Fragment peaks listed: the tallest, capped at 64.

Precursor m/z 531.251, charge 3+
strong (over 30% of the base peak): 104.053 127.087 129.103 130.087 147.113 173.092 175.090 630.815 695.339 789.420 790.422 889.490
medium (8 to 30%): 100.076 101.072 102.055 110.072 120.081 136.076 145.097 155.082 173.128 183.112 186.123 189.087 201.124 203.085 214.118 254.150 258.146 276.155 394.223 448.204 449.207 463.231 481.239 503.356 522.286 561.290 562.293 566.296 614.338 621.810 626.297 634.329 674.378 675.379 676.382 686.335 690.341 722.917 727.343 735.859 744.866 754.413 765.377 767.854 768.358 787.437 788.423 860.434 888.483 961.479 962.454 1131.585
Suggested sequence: AMEEGLTPREICDK
Est. probability: 90%
Runners-up: none
Calculated monoisotopic mass: 1590.7382 Da | Bonds covered: 6 of 13 | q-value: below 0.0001 | Protein match: Methionine--tRNA ligase, cytoplasmic (Mars1, Q68FL6) | Protein's organism: Mus musculus | Measured neutral mass: 1590.731 Da | Order not fixed by the main ion series: A1-M2, G5-L6, P8-D13
Fragment matches: imm E (102.055), imm M (104.053), y1-18 (129.103), y1-17 (130.087), y1 (147.113), a2 (175.090), b2 (203.085), y8(2+) (481.239), y10(2+) (566.296), y11-18(2+) (621.810), y11(2+) (630.815), y12-18(2+) (686.335), y12(2+) (695.339), y7 (860.434), y8 (961.479), y10 (1131.585)

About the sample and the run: The sample originates from Mus musculus. Recorded for this sample: strain: C57BL/10J; extract: SDS lysate, MED FASP LysC and trypsin digest. Protein digestion was performed with trypsin. The peptide ions were fragmented by HCD; the mass spectrometer was Q Exactive HF.